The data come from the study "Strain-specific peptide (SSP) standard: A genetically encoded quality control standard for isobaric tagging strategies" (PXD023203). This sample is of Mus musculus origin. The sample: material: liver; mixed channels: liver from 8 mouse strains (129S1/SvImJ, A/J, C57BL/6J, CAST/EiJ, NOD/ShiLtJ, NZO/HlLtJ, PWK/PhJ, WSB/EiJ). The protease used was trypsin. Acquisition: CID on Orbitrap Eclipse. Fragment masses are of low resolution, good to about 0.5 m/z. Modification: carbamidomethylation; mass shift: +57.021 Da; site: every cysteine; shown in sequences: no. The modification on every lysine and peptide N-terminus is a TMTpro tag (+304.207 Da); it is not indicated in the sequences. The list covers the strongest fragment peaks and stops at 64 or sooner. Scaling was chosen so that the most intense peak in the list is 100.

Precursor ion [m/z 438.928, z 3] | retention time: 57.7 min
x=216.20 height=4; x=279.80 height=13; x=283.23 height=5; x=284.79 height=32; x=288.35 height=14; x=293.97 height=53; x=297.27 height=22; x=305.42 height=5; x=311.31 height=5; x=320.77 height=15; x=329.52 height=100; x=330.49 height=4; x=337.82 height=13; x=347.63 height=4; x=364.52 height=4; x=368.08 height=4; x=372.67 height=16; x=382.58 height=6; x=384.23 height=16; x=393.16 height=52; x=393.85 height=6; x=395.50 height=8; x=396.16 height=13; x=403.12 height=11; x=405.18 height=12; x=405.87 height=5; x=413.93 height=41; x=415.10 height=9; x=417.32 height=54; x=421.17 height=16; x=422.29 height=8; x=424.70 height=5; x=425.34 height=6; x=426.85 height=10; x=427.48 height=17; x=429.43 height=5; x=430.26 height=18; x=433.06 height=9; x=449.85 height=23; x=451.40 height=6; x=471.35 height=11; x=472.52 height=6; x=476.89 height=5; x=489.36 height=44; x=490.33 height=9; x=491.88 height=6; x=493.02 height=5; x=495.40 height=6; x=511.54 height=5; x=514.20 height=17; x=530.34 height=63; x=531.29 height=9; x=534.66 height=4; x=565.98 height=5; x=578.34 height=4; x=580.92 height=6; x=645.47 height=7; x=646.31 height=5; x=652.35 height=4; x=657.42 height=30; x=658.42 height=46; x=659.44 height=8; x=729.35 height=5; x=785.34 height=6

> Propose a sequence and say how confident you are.
PSPAQLELR (confident, 99%)

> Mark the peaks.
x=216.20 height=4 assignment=unassigned; x=279.80 height=13 assignment=unassigned; x=283.23 height=5 assignment=unassigned; x=284.79 height=32 assignment=unassigned; x=288.35 height=14 assignment=y2; x=293.97 height=53 assignment=unassigned; x=297.27 height=22 assignment=unassigned; x=305.42 height=5 assignment=unassigned; x=311.31 height=5 assignment=unassigned; x=320.77 height=15 assignment=unassigned; x=329.52 height=100 assignment=b4 2+ or y5 2+; x=330.49 height=4 assignment=unassigned; x=337.82 height=13 assignment=unassigned; x=347.63 height=4 assignment=unassigned; x=364.52 height=4 assignment=unassigned; x=368.08 height=4 assignment=unassigned; x=372.67 height=16 assignment=unassigned; x=382.58 height=6 assignment=unassigned; x=384.23 height=16 assignment=b5-H2O 2+; x=393.16 height=52 assignment=b5 2+; x=393.85 height=6 assignment=unassigned; x=395.50 height=8 assignment=unassigned; x=396.16 height=13 assignment=unassigned; x=403.12 height=11 assignment=unassigned; x=405.18 height=12 assignment=unassigned; x=405.87 height=5 assignment=unassigned; x=413.93 height=41 assignment=y7 2+; x=415.10 height=9 assignment=unassigned; x=417.32 height=54 assignment=y3; x=421.17 height=16 assignment=unassigned; x=422.29 height=8 assignment=unassigned; x=424.70 height=5 assignment=unassigned; x=425.34 height=6 assignment=unassigned; x=426.85 height=10 assignment=unassigned; x=427.48 height=17 assignment=unassigned; x=429.43 height=5 assignment=unassigned; x=430.26 height=18 assignment=unassigned; x=433.06 height=9 assignment=precursor-H2O 3+; x=449.85 height=23 assignment=b6 2+; x=451.40 height=6 assignment=unassigned; x=471.35 height=11 assignment=b2-H2O; x=472.52 height=6 assignment=unassigned; x=476.89 height=5 assignment=unassigned; x=489.36 height=44 assignment=b2; x=490.33 height=9 assignment=b2 iso1; x=491.88 height=6 assignment=unassigned; x=493.02 height=5 assignment=unassigned; x=495.40 height=6 assignment=unassigned; x=511.54 height=5 assignment=unassigned; x=514.20 height=17 assignment=b7 2+; x=530.34 height=63 assignment=y4; x=531.29 height=9 assignment=y4 iso1; x=534.66 height=4 assignment=unassigned; x=565.98 height=5 assignment=unassigned; x=578.34 height=4 assignment=unassigned; x=580.92 height=6 assignment=unassigned; x=645.47 height=7 assignment=unassigned; x=646.31 height=5 assignment=unassigned; x=652.35 height=4 assignment=unassigned; x=657.42 height=30 assignment=b4; x=658.42 height=46 assignment=y5; x=659.44 height=8 assignment=y5 iso1; x=729.35 height=5 assignment=unassigned; x=785.34 height=6 assignment=unassigned

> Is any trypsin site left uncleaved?
No missed sites.

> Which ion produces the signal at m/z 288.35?
mz=288.35; ion=y2; description=the last 2 residues (LR), charge 1+

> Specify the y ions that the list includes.
y2, y3, y4, y5 and y7.